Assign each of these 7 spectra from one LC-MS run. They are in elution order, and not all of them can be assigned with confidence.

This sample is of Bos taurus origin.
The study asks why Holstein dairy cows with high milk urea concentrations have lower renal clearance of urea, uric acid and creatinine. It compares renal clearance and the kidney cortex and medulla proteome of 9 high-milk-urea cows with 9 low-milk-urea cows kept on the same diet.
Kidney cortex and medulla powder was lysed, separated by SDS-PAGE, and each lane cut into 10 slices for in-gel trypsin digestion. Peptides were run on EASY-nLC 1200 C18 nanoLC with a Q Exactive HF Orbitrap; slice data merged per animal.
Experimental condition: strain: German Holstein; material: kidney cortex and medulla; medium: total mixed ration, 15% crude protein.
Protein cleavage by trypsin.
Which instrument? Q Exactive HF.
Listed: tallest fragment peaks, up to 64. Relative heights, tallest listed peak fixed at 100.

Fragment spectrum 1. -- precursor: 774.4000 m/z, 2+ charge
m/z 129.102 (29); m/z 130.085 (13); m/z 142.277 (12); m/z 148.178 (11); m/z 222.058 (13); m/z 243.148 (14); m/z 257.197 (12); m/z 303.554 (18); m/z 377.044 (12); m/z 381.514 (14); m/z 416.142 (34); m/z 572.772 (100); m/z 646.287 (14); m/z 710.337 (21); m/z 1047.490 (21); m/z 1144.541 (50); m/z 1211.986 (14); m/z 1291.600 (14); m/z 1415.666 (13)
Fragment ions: y10 = 1047.49, y11 +P = 1144.54, y11^2 = 572.77, y12 +F = 1291.60, b2 +KK = 257.20
Top hit: KKFPPDNSAPYGAR [0.60]
Observed mass: 1546.785 Da

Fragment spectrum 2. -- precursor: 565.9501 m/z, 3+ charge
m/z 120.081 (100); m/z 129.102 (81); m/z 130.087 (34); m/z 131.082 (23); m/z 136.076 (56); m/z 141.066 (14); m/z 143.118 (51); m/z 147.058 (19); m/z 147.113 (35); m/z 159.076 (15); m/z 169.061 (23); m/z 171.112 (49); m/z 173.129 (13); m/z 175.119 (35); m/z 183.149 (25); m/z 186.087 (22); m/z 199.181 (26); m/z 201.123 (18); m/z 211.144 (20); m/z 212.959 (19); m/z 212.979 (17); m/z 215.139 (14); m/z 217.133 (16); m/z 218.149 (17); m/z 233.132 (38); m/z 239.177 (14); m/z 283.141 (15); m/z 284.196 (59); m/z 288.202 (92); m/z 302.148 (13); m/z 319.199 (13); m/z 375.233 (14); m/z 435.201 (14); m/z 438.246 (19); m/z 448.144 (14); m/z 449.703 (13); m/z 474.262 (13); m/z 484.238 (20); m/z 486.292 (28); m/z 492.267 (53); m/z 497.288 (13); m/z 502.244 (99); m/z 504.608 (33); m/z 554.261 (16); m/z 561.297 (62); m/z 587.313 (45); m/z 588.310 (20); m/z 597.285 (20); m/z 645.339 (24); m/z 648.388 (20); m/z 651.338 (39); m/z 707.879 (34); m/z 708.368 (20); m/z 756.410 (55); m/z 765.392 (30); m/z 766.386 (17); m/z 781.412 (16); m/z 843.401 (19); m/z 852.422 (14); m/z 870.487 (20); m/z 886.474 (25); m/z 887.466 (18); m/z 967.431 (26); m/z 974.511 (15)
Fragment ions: y1 +K = 147.11, y2 +A = 218.15, y3 +T = 319.20, y6 +GNA = 561.30, y7 +F = 708.37, y8 +G = 765.39, y9 +S = 852.42, y10 +D = 967.43, b2 +AV = 171.11, b3 +L = 284.20, y1-H2O = 129.10, y1-NH3 = 130.09, y2-NH3 = 201.12, a2 = 143.12, imm. F = 120.08
Top hit: AVLITGC(pam)DSGFGNATAK [0.99]
Formula: C72H118N20O25S; Theoretical neutral mass: 1694.8298 Da; Share of listed intensity explained: 32%; Backbone bonds with an ion: 10 of 16; From protein: 11-beta-hydroxysteroid dehydrogenase type 2 (HSD11B2, O77667); Protein positions: 84-100; Taxon: Bos taurus; Observed mass: 1694.828 Da
Probable co-eluting peptide: FPGQLNADLR [z=2] - y1 = 175.12, y2 = 288.20, b3 = 302.15, y5 = 588.31, b8 = 843.40, y8 = 886.47

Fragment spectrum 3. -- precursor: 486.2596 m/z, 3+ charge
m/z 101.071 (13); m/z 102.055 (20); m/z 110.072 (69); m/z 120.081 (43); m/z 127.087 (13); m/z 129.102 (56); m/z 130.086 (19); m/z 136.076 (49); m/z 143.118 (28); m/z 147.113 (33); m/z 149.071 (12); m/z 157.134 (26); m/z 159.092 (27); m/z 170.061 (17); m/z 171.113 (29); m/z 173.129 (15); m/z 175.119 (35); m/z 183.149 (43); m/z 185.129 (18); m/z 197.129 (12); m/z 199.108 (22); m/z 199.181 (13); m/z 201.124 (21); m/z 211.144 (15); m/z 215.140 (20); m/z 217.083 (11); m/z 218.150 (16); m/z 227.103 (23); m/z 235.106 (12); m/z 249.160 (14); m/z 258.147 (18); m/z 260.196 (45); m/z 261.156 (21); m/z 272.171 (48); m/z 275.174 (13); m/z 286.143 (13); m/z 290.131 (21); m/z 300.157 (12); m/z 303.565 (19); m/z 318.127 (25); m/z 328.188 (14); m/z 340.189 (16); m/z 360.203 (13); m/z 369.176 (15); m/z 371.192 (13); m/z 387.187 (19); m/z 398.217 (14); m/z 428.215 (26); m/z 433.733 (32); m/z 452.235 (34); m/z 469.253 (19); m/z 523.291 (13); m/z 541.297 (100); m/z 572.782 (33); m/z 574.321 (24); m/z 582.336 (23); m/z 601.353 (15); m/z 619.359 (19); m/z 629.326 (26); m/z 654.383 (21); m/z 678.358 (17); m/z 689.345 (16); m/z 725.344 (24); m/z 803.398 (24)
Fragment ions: y1 +K = 147.11, y2 +Q = 275.17, y5 +GEL = 574.32, y6 +D = 689.35, y7 +N = 803.40, b2 +VA = 171.11, b6 = 541.30, b7 +L = 654.38, y1-H2O = 129.10, y1-NH3 = 130.09, y2-NH3 = 258.15, b6-H2O = 523.29, a2 = 143.12, internal AID = 300.16, internal ELQ = 371.19, internal GELQ = 428.22, imm. Q = 101.07, imm. E = 102.06
Top hit: VAAIDALNDGELQK [0.99]
Formula: C62H105N17O23; Theoretical neutral mass: 1455.7569 Da; Share of listed intensity explained: 31%; Backbone bonds with an ion: 7 of 13; From protein: Heat shock 70kD protein binding protein (ST13, A7E3S8); Protein positions: 119-132; Taxon: Bos taurus; Observed mass: 1455.757 Da

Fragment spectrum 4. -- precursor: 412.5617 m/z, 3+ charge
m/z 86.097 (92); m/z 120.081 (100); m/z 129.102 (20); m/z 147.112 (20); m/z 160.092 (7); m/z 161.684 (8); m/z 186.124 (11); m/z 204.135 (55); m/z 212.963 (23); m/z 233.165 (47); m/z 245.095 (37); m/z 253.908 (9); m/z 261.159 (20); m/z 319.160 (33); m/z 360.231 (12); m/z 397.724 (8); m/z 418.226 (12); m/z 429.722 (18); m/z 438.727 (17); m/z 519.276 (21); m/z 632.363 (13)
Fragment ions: y1 +K = 147.11, y2 +G = 204.14, y3 +D = 319.16, y4 +V = 418.23, y5 +T = 519.28, y6 +L = 632.36, y8^2 +PM(ox) = 438.73, b2 +FI = 261.16, b3 +V = 360.23, y1-H2O = 129.10, y2-H2O = 186.12, y8-H2O^2 = 429.72, a2 = 233.17, internal PM(ox) = 245.10, imm. L/I = 86.10, imm. F = 120.08
Top hit: FIVPM(ox)LTVDGK [0.99]
Formula: C57H94N12O16S; Theoretical neutral mass: 1234.6631 Da; Share of listed intensity explained: 90%; Backbone bonds with an ion: 8 of 10; From protein: Aldo-keto reductase family 1 member A1 (AKR1A1, Q3ZCJ2); Protein positions: 298-308; Taxon: Bos taurus; Observed mass: 1234.663 Da

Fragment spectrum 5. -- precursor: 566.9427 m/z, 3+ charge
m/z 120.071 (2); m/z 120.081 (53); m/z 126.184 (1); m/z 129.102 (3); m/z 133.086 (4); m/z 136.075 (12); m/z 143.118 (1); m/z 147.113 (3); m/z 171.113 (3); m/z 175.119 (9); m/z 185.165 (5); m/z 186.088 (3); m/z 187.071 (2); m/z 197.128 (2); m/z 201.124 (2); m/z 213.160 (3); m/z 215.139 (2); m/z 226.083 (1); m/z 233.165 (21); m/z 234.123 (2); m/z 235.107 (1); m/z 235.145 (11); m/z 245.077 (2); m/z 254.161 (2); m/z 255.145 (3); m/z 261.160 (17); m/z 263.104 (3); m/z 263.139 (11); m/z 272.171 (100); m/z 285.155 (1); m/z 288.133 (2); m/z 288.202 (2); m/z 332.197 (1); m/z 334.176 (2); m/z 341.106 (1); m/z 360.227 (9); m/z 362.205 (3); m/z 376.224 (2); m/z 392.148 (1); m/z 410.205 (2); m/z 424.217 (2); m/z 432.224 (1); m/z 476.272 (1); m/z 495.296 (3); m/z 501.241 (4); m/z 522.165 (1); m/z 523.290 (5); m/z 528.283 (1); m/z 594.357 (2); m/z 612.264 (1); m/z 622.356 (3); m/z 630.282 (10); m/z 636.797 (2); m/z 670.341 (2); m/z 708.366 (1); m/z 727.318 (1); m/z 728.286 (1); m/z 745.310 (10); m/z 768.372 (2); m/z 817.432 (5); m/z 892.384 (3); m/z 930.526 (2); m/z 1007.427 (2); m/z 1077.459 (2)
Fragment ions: y1 +R = 175.12, y2 +P = 272.17, y4 +ND = 501.24, y5 +E = 630.28, y6 +D = 745.31, y7 +F = 892.38, y9 +AN = 1077.46, b2 +FL = 261.16, b3 +V = 360.23, b4 +Y = 523.29, b5 +V = 622.36, y2-H2O = 254.16, y2-NH3 = 255.15, y6-NH3 = 728.29, a2 = 233.17, a4 = 495.30, internal VA-CO = 143.12, internal VA = 171.11, internal LV-CO = 185.17, internal AN = 186.09, internal LV = 213.16, internal FD-CO = 235.11, internal VY-CO = 235.15, internal DE = 245.08, internal FD = 263.10, internal VY = 263.14, internal VAN = 285.16, internal YVA = 334.18, internal VYV = 362.21, internal LVY = 376.22, internal VANF = 432.22, imm. F = 120.08, imm. Y = 136.08
Top hit: FLVYVANFDENDPR [0.99]
Formula: C78H111N19O24; Theoretical neutral mass: 1697.8049 Da; Share of listed intensity explained: 84%; Backbone bonds with an ion: 10 of 13; From protein: Rab GDP dissociation inhibitor beta (GDI2, P50397); Protein positions: 143-156; Taxon: Bos taurus; Observed mass: 1697.806 Da

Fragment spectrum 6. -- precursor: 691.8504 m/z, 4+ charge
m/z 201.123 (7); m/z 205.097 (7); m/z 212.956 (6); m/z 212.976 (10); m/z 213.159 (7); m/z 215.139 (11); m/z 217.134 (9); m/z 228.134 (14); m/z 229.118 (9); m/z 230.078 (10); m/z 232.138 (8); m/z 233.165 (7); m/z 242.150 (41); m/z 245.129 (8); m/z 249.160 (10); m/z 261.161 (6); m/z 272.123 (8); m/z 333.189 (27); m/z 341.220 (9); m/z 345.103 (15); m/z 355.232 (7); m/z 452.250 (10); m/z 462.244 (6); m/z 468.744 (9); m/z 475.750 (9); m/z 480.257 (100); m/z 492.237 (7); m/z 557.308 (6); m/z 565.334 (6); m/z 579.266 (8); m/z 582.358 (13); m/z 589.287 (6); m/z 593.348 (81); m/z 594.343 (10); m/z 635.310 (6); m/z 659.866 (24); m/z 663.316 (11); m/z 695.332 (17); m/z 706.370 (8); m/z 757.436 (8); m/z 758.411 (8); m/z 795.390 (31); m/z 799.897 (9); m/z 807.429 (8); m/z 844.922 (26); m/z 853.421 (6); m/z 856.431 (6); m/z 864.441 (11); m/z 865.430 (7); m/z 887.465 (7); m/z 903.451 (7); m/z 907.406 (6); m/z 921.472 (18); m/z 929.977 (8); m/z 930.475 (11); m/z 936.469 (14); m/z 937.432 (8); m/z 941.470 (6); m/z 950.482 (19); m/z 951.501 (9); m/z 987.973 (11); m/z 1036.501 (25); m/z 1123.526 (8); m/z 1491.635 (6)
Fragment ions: y2 +GR = 232.14, y3 +T = 333.19, y4 +F = 480.26, y5 +L = 593.35, y7 +DV = 807.43, y8 +G = 864.44, y9 +G = 921.47, y10 +D = 1036.50, y19^3 = 695.33, b2 +LQ = 242.15, b3 +L = 355.23, b5 +NI = 582.36, y4-H2O = 462.24, y9-H2O = 903.45, b4-NH3 = 452.25, b5-NH3 = 565.33, b14-NH3^2 = 799.90, b15-NH3^2 = 856.43, internal VE-CO = 201.12, internal IV = 213.16, internal TL = 215.14, internal LN = 228.13, internal VE = 229.12, internal DGG = 230.08, internal LF-CO = 233.17, internal LF = 261.16, internal GDV = 272.12, internal DGGD = 345.10
Top hit: LQLNIVEM(ox)KDENATLDGGDVLFTGR [0.99]
Formula: C118H194N32O42S; Theoretical neutral mass: 2763.3749 Da; Share of listed intensity explained: 58%; Backbone bonds with an ion: 12 of 24; From protein: N(G),N(G)-dimethylarginine dimethylaminohydrolase 1 (DDAH1, P56965); Protein positions: 112-136; Taxon: Bos taurus; Observed mass: 2763.372 Da

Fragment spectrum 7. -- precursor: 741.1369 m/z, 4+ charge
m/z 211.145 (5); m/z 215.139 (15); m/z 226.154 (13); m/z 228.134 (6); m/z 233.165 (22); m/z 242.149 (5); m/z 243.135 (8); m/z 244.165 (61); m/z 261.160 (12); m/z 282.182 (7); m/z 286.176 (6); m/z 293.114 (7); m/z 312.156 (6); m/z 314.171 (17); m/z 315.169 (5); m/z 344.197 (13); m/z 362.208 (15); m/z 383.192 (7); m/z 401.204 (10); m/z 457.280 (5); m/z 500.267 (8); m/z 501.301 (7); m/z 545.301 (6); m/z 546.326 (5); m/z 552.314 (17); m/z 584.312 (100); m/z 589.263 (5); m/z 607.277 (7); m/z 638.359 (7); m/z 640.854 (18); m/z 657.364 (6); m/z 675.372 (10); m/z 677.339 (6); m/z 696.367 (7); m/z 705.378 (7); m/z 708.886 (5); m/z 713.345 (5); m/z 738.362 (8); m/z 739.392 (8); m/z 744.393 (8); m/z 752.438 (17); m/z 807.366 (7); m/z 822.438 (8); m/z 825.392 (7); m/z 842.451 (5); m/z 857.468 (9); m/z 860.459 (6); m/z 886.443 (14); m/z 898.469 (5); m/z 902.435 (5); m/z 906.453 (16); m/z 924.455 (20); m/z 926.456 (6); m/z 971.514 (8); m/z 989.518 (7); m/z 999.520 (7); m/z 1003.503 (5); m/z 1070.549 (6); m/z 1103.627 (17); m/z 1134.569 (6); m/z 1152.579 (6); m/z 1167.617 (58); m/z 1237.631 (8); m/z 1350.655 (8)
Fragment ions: y2 +PK = 244.17, y5 +ASV = 501.30, y6 +H = 638.36, y8 +M(ox)T = 886.44, y9 +I = 999.52, y9^2 = 500.27, y10 +A = 1070.55, y11 +P = 1167.62, y11^2 = 584.31, y12^2 +L = 640.85, y13^2 +E = 705.38, y19^3 = 677.34, b2 +LF = 261.16, b3 +T = 362.21, b5 +LA = 546.33, b6 +E = 675.37, b10 = 989.52, b11 +Y = 1152.58, y2-H2O = 226.15, y5-H2O^2 = 242.15, y11-CH4SO^2 = 552.31, b3-H2O = 344.20, b4-H2O = 457.28, b6-H2O = 657.36, b7-H2O = 744.39, b8-H2O = 857.47, b10-H2O = 971.51, b11-H2O = 1134.57, b13-H2O = 1350.66, a2 = 233.17, internal LP = 211.15, internal TL = 215.14, internal LGG = 228.13, internal EL = 243.14, internal LPA = 282.18, internal TLA = 286.18, internal YE = 293.11, internal LAE = 314.17, internal LAES = 401.20
Top hit: LFTLAESLGGYESLAELPAIM(ox)THASVPK [0.99]
Formula: C134H213N31O42S; Theoretical neutral mass: 2960.5205 Da; Share of listed intensity explained: 74%; Backbone bonds with an ion: 16 of 27; Observed mass: 2960.518 Da